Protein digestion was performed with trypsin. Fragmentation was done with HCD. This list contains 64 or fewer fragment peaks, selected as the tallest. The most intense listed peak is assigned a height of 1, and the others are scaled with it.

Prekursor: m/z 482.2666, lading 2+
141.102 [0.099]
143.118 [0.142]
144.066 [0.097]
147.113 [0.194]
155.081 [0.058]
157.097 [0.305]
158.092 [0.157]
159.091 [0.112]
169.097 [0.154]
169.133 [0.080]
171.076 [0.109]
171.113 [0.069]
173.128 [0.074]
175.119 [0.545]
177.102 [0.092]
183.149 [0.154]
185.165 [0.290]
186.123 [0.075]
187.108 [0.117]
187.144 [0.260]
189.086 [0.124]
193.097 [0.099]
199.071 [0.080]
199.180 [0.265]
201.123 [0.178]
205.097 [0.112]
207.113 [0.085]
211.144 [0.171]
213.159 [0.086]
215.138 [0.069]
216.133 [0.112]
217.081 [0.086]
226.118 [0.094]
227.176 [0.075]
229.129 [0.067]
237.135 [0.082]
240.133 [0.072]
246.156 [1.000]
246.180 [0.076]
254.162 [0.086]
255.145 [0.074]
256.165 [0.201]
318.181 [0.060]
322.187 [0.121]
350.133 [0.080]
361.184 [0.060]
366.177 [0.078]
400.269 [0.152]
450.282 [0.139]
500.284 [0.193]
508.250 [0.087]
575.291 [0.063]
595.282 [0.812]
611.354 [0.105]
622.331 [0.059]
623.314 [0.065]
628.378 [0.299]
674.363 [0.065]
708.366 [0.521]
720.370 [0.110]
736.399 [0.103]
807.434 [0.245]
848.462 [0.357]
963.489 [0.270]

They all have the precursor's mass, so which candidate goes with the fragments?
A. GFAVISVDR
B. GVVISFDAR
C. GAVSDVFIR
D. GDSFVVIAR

The answer is B. Count of matched b and y ions: 2 for A, 9 for B, 2 for C and 2 for D.

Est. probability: 99%
Peak assignments: 157.097 -> b2, 158.092 -> y1-17, 175.119 -> y1, 229.129 -> y2-17, 246.156 -> y2, 256.165 -> b3, 350.133 -> int(SFD), 361.184 -> y3, 508.250 -> y4, 595.282 -> y5, 708.366 -> y6, 807.434 -> y7